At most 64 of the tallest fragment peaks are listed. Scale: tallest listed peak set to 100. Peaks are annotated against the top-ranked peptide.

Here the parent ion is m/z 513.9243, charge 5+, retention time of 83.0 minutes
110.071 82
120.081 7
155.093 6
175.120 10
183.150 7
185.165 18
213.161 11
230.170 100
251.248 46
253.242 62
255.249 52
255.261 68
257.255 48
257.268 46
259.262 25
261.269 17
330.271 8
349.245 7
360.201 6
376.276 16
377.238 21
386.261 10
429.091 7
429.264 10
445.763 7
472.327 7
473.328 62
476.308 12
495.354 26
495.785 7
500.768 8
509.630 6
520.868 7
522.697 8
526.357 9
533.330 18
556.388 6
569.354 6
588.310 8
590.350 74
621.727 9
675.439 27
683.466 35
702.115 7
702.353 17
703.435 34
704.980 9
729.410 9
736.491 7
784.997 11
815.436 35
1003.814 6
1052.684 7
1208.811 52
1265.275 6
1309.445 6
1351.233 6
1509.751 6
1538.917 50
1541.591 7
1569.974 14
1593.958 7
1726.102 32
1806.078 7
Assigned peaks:
376.276	y1 +K[+229.1629]
473.328	y2 +P
683.466	y4 +PL
520.868	y5++ +K[+229.1629]
556.388	y6++ +A
1208.811	y7 +P
522.697	y8+++ +K[+229.1629]
1726.102	y9 +C[+57.0215]
621.727	y10+++ +H
377.238	b1 +[+229.1629]-F
476.308	b2 +V
533.330	b3 +G
590.350	b4 +G
703.435	b5 +I
500.768	b7++ +HC[+57.0215]
349.245	a1
675.439	a5
526.357	int(K[+229.1629]PA)
736.491	int(PAK[+229.1629]PL)
110.071	immonium H
120.081	immonium F
230.170	intact tag
Top candidate: [+229.1629]-FVGGIHC[+57.0215]K[+229.1629]PAK[+229.1629]PLPK[+229.1629]
Estimated probability: 99%
Modifications: a TMT 6/10/11-plex tag on the N-terminus, carbamidomethylation on C7, a TMT 6/10/11-plex tag on K8, a TMT 6/10/11-plex tag on K11 and a TMT 6/10/11-plex tag on K15
Formula: C109[13C]16H205N25[15N]4O25S
Explained intensity: 46%
Bonds covered: 13 of 14
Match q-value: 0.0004
Protein match: UDP-glucuronosyltransferase (A0A3Q2D3P6)
Taxon: Cyprinodon variegatus
Precursor neutral mass: 2564.585 Da

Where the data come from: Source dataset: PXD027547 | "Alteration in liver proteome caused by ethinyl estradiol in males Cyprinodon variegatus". Organism(s): Cyprinodon variegatus. The sample: run type: fraction series; material: liver; sex: male; TMT mix: 5 ethinyl estradiol 100 ng/L pools and 5 solvent control (DMSO) pools; time: 7 days exposure. Protease used: trypsin. The peptides were measured on LTQ Orbitrap Elite.